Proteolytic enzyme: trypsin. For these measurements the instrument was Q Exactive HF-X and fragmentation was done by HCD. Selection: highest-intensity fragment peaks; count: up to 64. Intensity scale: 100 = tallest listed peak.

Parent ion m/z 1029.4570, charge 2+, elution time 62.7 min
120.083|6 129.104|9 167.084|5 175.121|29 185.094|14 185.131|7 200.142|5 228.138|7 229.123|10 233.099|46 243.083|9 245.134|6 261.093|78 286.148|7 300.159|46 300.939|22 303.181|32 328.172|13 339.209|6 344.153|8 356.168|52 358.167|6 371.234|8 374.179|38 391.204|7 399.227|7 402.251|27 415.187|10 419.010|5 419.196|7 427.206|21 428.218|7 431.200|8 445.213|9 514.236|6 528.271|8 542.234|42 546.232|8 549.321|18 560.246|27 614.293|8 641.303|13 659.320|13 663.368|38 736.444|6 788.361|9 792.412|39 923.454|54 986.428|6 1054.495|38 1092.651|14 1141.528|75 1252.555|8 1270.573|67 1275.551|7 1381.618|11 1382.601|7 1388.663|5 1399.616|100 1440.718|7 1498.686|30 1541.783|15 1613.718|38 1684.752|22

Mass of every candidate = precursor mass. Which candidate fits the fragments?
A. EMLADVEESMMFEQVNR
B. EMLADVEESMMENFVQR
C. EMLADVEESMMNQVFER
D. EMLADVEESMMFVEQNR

Option B: EMLADVEESMMENFVQR. In terms of matched b and y ions, the counts are 16 for A, 20 for B, 16 for C and 16 for D.

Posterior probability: 90%
Annotation: 120.083 = immonium F | 175.121 = y1 | 185.131 = int LA | 200.142 = int VQ-CO | 228.138 = int VQ | 229.123 = int VE | 233.099 = a2 | 243.083 = b2-H2O | 245.134 = int ML | 261.093 = b2 | 300.159 = int LAD | 303.181 = y2 | 344.153 = int DVE | 356.168 = b3-H2O | 358.167 = int VEE | 374.179 = b3 | 399.227 = int LADV | 402.251 = y3 | 415.187 = int ADVE | 427.206 = b4-H2O | 431.200 = int MLAD | 445.213 = b4 | 542.234 = b5-H2O | 549.321 = y4 | 560.246 = b5 | 641.303 = b6-H2O | 659.320 = b6 | 663.368 = y5 | 788.361 = b7 | 792.412 = y6 | 923.454 = y7 | 986.428 = b9-H2O | 1054.495 = y8 | 1141.528 = y9 | 1252.555 = y10-H2O | 1270.573 = y10 | 1381.618 = y11-H2O | 1382.601 = y11-NH3 | 1399.616 = y11 | 1498.686 = y12 | 1613.718 = y13 | 1684.752 = y14